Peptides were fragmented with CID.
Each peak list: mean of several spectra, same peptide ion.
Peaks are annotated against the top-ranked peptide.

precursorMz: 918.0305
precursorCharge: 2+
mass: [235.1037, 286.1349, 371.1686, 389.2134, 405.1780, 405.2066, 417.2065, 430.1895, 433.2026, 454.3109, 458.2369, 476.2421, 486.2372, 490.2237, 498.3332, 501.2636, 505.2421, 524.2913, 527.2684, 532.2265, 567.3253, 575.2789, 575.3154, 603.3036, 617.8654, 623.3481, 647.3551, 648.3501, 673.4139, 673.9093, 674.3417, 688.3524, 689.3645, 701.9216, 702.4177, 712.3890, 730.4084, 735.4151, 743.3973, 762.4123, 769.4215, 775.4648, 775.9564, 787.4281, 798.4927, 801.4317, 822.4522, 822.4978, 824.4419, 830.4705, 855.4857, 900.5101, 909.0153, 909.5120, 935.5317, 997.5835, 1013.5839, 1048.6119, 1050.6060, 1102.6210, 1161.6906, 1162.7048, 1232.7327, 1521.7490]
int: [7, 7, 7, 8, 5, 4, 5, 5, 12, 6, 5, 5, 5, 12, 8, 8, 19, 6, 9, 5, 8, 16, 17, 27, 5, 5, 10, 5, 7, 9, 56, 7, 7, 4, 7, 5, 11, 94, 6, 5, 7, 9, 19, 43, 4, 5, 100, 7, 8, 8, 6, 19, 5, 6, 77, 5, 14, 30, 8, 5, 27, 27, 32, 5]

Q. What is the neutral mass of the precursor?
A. Neutral mass = 2 × (m/z − 1.00728) = 1834.046 Da.

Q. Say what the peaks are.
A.
- y5, 567.3253
- y7, 735.4151
- y8, 822.4522
- y9, 935.5317
- y10, 1048.6119
- y11, 1161.6906
- y12, 1232.7327
- y13^2+, 673.4139
- y14^2+, 701.9216
- y15^2+, 775.4648
- b3, 286.1349
- b4, 433.2026
- b5, 490.2237
- b6, 603.3036
- b7, 674.3417
- b8, 787.4281
- b9, 900.5101
- b10, 1013.5839
- y16-NH3^2+, 824.4419
- b8-H2O, 769.4215
- a4, 405.2066
- a6, 575.3154
- precursor-H2O^2+, 909.0153
- precursor-NH3^2+, 909.5120
- internal-FGLA, 389.2134
- y13^2+ isotope, 673.9093
- y14^2+ isotope, 702.4177
- y11 isotope, 1162.7048

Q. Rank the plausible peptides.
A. VADFGLALLLSPAHAIAR, 0.99